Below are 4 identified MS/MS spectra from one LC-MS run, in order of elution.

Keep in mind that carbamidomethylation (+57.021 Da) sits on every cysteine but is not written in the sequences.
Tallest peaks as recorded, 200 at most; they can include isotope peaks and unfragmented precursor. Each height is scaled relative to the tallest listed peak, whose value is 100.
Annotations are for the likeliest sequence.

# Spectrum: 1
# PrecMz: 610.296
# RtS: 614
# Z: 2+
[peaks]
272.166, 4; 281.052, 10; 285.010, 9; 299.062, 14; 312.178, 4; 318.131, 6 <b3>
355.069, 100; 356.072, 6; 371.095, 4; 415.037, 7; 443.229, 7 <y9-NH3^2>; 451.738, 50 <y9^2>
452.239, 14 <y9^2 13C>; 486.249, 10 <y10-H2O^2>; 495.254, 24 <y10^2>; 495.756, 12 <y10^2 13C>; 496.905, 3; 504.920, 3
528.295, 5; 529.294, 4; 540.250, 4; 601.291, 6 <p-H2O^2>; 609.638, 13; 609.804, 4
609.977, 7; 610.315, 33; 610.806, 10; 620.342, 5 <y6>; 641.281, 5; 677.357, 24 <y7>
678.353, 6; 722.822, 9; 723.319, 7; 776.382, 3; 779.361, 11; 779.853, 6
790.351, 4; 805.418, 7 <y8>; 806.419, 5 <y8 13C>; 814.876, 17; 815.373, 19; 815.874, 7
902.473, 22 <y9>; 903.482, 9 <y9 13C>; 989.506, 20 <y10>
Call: TESPQGSSLASR (0.90)
PTMs: none
Measured neutral mass: 1218.577 Da
Residues the ladder does not order: T1-E2, S7-R12

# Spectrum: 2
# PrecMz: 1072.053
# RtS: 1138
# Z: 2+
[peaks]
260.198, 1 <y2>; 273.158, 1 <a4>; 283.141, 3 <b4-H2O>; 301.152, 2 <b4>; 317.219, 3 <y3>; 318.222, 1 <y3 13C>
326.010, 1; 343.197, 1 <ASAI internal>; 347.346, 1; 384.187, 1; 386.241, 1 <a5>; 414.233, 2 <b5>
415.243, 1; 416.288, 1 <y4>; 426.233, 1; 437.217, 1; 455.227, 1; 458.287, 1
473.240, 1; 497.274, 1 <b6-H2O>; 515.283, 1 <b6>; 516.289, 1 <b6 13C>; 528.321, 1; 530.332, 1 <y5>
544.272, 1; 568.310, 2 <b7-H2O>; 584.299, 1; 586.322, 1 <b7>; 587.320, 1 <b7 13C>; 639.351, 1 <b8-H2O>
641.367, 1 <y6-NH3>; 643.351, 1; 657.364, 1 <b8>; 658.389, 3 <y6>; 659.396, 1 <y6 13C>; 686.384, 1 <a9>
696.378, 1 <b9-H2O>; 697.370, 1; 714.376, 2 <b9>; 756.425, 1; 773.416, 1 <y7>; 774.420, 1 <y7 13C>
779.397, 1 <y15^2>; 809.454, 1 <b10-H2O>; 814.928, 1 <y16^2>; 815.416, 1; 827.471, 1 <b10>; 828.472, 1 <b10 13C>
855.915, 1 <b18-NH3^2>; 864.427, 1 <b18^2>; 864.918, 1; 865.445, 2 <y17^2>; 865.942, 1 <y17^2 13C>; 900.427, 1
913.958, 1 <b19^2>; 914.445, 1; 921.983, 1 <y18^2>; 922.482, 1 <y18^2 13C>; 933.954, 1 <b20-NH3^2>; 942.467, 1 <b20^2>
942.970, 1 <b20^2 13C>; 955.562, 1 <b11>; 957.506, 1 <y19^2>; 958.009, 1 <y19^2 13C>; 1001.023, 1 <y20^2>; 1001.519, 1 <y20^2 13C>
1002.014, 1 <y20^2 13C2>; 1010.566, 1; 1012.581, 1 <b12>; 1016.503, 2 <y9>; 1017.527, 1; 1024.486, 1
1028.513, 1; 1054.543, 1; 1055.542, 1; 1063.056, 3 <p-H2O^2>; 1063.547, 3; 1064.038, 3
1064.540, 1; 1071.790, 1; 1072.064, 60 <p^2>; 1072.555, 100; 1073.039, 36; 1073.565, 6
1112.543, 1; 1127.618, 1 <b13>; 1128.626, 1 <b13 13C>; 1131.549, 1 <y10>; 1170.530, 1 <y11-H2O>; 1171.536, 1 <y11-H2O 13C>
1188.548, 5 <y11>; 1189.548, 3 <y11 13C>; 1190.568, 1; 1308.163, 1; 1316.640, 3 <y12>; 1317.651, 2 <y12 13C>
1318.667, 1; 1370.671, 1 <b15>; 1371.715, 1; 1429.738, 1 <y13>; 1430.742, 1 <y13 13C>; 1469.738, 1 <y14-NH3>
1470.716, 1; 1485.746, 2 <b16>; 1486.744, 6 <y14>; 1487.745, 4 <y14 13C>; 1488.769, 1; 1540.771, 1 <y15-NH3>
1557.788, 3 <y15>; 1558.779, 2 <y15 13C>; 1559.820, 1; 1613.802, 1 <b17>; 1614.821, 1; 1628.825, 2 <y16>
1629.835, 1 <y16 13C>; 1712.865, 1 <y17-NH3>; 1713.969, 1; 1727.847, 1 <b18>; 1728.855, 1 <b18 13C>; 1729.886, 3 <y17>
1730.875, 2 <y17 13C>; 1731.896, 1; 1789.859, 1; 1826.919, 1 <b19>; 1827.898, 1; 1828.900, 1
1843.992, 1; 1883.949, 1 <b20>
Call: AASAITAAGLKGDNEDQNVGIK (0.99)
PTMs: none
Measured neutral mass: 2142.091 Da
Residues the ladder does not order: N14-E15, I21-K22

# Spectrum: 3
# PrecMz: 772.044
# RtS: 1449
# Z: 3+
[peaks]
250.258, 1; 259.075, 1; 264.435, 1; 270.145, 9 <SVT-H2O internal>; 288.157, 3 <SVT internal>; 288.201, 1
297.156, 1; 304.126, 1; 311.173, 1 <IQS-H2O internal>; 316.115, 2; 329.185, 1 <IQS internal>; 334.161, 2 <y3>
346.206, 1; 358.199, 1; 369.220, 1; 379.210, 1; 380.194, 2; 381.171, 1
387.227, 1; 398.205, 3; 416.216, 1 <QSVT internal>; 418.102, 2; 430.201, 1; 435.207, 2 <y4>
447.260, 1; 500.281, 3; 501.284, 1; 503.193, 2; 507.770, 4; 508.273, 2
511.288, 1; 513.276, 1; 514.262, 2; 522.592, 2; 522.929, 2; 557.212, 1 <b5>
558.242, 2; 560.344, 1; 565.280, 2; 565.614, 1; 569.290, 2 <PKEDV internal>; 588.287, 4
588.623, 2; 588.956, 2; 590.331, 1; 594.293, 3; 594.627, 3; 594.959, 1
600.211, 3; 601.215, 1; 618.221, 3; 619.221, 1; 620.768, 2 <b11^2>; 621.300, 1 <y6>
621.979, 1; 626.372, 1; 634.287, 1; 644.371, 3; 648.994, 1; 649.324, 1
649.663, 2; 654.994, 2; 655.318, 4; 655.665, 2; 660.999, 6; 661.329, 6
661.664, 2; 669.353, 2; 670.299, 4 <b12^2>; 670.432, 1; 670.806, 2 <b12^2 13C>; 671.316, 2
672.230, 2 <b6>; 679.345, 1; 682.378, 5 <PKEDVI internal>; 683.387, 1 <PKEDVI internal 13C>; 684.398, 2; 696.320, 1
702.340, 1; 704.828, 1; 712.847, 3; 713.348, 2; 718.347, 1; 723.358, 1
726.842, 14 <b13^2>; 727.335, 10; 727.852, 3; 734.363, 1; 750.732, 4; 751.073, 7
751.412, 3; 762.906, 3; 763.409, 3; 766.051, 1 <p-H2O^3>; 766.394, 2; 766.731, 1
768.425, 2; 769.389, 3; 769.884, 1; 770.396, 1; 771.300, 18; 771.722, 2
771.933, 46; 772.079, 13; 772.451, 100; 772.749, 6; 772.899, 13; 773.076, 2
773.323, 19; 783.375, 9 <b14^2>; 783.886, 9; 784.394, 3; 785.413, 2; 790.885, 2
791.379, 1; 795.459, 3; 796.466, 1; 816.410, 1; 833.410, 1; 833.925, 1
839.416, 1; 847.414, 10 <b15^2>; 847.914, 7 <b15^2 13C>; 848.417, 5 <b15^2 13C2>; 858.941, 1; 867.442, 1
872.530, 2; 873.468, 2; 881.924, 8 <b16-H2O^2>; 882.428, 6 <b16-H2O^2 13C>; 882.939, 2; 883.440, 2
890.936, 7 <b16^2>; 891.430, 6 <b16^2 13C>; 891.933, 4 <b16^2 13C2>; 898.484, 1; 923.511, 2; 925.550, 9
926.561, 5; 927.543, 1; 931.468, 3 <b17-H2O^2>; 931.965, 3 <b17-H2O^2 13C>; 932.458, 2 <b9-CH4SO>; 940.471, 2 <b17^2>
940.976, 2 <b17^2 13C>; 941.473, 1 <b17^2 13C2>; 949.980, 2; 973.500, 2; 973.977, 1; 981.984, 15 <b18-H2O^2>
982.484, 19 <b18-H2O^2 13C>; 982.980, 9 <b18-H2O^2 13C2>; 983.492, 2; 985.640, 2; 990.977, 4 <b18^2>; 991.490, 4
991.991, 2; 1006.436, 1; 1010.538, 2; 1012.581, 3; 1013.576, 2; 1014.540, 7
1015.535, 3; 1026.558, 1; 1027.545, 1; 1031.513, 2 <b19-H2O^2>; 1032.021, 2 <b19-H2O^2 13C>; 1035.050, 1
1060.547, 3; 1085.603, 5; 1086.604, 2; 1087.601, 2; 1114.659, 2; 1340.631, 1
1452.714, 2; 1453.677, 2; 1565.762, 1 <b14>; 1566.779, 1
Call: SGM[Oxidation]HQDVPKEDVIIQSVTVSE (0.90)
PTMs: oxidation on M3
Measured neutral mass: 2313.110 Da
Residues the ladder does not order: S1-Q5, V7-D11, V19-E21

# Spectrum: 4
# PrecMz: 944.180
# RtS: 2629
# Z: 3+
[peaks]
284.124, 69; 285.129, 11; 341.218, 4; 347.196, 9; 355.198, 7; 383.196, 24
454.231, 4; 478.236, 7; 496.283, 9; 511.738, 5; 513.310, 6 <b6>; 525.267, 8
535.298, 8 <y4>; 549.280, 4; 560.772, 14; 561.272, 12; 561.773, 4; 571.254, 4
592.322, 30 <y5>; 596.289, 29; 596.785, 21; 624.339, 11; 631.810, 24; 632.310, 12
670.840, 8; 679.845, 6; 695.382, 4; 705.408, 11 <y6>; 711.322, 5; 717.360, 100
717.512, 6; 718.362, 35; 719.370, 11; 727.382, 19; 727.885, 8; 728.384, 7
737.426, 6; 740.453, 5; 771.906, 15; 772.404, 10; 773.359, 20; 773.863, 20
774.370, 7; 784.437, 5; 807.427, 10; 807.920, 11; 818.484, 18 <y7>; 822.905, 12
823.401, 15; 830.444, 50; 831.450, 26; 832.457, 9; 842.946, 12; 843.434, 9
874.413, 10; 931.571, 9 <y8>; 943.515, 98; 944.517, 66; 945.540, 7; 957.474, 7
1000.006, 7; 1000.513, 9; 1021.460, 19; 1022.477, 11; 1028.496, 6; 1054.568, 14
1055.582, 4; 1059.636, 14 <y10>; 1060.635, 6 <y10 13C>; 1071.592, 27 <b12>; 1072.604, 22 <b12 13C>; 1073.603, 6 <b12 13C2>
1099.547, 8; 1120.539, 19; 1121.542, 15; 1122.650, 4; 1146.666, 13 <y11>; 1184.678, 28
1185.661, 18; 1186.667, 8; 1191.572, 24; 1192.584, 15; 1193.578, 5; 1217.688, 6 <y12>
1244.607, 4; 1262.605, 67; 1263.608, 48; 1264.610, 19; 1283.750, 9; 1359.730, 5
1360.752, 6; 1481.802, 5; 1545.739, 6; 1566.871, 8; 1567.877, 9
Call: IVGSGVGGITETDATLAAASGAIILGFNVR (0.90)
PTMs: none
Measured neutral mass: 2829.518 Da
Residues the ladder does not order: I1-V6, G7-T12, D13-A18, G21-A22, F27-R30

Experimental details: Digestion enzyme: trypsin. Fragmentation was carried out by HCD, with Orbitrap Exploris 480 as the instrument.